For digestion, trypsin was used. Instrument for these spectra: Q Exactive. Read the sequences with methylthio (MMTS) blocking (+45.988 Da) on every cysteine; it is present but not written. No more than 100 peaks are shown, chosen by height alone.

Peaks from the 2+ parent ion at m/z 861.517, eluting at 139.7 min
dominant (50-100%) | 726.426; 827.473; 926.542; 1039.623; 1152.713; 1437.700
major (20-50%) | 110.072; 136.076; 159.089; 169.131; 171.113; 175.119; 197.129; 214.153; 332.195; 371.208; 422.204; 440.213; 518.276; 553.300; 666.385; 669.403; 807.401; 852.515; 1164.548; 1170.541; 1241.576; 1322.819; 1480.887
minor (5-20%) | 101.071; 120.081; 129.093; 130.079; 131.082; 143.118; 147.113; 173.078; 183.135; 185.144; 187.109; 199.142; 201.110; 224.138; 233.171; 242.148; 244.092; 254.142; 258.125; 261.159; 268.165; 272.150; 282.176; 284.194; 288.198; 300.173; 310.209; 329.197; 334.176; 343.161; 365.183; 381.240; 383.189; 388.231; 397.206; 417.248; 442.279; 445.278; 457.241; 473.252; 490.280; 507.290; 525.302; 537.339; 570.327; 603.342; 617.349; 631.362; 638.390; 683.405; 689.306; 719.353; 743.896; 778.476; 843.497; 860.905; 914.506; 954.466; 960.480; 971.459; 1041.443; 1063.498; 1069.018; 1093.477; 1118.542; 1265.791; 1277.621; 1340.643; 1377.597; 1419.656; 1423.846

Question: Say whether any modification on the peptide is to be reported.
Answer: No modifications to list.

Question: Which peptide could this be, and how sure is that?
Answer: QLGTGLLLVTGPLAVNR [99%]

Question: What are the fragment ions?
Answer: 175.119 y1 +R, 388.231 y3 +VN, 669.403 y6 +PLA, 726.426 y7 +G, 827.473 y8 +T, 926.542 y9 +V, 1039.623 y10 +L, 1152.713 y11 +L, 1265.791 y12 +L, 1322.819 y13 +G, 1423.846 y14 +T, 1480.887 y15 +G, 242.148 b2 +QL, 457.241 b5 +GTG, 570.327 b6 +L, 683.405 b7 +L, 371.208 y3-NH3, 224.138 b2-H2O, 383.189 b4-NH3, 440.213 b5-NH3, 553.300 b6-NH3, 666.385 b7-NH3, 778.476 b8-H2O, 101.071 a1, 214.153 a2, 852.515 precursor-H2O^2, 143.118 int. LG-CO, 171.113 int. LG, 268.165 int. GPL

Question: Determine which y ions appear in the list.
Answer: y1, y3, y6, y7, y8, y9, y10, y11, y12, y13, y14 and y15.

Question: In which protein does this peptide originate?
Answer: 60S ribosomal protein L6 (Q8UWG7), residues 177 to 193 (not unique: other genes encoding it, 1).

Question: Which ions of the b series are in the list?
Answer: b2, b5, b6 and b7.

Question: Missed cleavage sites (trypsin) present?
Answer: No, none.